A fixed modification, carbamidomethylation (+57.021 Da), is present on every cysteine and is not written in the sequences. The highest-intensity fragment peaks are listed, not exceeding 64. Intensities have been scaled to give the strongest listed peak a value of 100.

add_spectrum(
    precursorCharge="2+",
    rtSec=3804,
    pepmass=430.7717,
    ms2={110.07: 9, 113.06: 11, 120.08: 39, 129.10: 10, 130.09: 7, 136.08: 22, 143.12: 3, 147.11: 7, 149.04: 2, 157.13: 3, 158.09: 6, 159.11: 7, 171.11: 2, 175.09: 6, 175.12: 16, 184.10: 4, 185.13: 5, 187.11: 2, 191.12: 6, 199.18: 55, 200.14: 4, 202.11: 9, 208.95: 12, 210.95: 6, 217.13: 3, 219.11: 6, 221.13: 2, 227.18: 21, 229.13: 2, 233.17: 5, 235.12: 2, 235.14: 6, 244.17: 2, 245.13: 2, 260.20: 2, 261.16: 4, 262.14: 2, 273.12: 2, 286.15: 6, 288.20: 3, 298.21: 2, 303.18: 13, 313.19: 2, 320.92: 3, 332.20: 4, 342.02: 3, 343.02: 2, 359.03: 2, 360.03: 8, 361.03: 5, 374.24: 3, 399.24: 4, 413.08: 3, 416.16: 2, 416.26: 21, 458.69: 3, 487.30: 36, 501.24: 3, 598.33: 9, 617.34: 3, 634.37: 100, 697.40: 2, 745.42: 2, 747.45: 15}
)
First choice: LLFALGAR - 0.99
Mods: none; Calculated mass: 859.5280 Da; Error: +1.0 ppm; Matched intensity: 66%; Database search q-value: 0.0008; Neutral mass: 859.529 Da; Specificity: one end was not made by the enzyme
Ion assignments:
120.08  immonium F
143.12  int. LG-28
157.13  int. AL-28
158.09  y_1-17
171.11  int. LG
175.12  y_1
185.13  int. AL
191.12  int. FA-28
199.18  a_2
219.11  int. FA
227.18  b_2
229.13  y_2-17
233.17  int. LF-28
261.16  int. LF
286.15  y_3-17
303.18  y_3
313.19  int. ALGA
332.20  int. LFA
374.24  b_3
399.24  y_4-17
416.26  y_4
487.30  y_5
617.34  y_6-17
634.37  y_6
747.45  y_7

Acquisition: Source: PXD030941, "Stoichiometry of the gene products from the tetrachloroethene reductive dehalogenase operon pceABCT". Material from Dehalobacter restrictus was analysed. Sonication lysis, ultracentrifugation into soluble and membrane fractions, RapiGest, reduction/alkylation, Trypsin/LysC digestion, C18 stage tip; nanoLC C18 150 min gradient on Orbitrap Exploris 480, DDA top10 HCD. enzyme=trypsin. Spectra were recorded on Orbitrap Exploris 480 using HCD fragmentation.